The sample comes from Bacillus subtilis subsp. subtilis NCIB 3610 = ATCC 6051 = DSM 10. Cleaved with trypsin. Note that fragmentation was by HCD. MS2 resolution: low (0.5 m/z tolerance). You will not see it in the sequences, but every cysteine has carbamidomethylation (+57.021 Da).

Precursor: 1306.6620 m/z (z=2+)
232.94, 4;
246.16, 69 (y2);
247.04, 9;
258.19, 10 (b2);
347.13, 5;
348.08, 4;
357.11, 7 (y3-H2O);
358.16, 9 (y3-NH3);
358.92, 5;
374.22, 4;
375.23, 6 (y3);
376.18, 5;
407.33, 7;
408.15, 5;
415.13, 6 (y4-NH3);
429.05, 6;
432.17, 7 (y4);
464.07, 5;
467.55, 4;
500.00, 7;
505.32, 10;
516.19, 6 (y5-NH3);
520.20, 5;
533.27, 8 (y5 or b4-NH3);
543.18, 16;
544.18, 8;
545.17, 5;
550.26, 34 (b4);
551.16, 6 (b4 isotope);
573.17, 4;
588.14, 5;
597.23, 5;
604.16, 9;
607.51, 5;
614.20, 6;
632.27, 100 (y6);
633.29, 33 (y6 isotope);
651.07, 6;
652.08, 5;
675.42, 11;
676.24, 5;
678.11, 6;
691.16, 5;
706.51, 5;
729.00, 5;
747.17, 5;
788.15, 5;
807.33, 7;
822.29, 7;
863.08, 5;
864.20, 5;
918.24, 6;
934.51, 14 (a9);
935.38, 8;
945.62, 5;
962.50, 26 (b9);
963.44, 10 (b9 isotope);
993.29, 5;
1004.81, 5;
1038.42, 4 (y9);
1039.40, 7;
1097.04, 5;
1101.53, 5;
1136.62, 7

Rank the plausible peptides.
RTYEQGAGVPALFAIYQDVTGEAR (prob. 0.99)